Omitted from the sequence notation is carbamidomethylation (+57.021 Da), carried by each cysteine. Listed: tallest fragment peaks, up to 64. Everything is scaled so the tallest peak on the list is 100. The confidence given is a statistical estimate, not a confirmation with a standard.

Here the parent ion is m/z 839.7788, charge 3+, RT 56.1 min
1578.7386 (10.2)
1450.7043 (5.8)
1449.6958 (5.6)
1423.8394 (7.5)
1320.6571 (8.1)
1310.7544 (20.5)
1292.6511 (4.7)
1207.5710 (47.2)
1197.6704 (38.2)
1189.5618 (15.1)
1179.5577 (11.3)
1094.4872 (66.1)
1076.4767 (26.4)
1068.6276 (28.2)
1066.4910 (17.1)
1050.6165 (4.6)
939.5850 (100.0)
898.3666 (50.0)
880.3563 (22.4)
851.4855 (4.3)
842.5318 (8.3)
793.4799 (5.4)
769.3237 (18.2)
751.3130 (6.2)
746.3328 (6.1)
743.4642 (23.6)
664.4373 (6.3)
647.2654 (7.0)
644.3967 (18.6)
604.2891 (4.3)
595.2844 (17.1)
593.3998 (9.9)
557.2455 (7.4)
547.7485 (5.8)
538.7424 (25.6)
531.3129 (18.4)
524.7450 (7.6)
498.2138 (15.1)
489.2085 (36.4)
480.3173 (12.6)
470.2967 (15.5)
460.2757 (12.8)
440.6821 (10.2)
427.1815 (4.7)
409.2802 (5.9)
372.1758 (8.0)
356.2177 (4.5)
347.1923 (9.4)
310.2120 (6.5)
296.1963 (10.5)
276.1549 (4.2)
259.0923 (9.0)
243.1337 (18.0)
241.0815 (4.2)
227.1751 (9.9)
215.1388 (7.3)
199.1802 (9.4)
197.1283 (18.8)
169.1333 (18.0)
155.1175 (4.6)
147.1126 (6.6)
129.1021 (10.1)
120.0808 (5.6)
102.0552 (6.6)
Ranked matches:
1) (+27.99)-AWRDPDEPVLLEEPVVLALAEK, 0.80
Neutral mass: 2516.315 Da
Fragment ions: 102.0552 [immonium E]; 129.1021 [y1-H2O]; 147.1126 [y1]; 169.1333 [int PV-CO]; 197.1283 [int PV]; 199.1802 [int LL-CO]; 215.1388 [int LE-CO]; 227.1751 [int LL]; 241.0815 [int EE-H2O]; 243.1337 [int LE]; 259.0923 [int EE]; 276.1549 [y2]; 296.1963 [int PVV]; 310.2120 [int PVL]; 347.1923 [y3]; 356.2177 [int LLE]; 372.1758 [int LEE]; 409.2802 [int PVVL]; 440.6821 [b7-H2O^2]; 460.2757 [y4]; 470.2967 [y9^2]; 480.3173 [int PVVLA]; 489.2085 [b8-H2O^2]; 498.2138 [b8^2]; 531.3129 [y5]; 538.7424 [b9-H2O^2]; 547.7485 [b9^2]; 557.2455 [b4]; 593.3998 [int PVVLAL]; 595.2844 [b10-H2O^2]; 604.2891 [b10^2]; 644.3967 [y6]; 743.4642 [y7]; 751.3130 [b6-H2O]; 769.3237 [b6]; 842.5318 [y8]; 880.3563 [b7-H2O]; 898.3666 [b7]; 939.5850 [y9]; 1050.6165 [y10-H2O]; 1066.4910 [a9]; 1068.6276 [y10]; 1076.4767 [b9-H2O]; 1094.4872 [b9]; 1189.5618 [b10-H2O]; 1197.6704 [y11]; 1207.5710 [b10]; 1310.7544 [y12]; 1320.6571 [b11]; 1423.8394 [y13]; 1449.6958 [b12]; 1450.7043 [b12 M+1]; 1578.7386 [b13]

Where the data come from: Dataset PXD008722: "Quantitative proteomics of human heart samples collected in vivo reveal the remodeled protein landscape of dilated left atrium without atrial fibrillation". The sample derives from Homo sapiens. Sample conditions: material: right atrium biopsy; clinical group: mitral valve regurgitation; fraction: 10. Proteolysis: trypsin. Instrument: Q Exactive, HCD.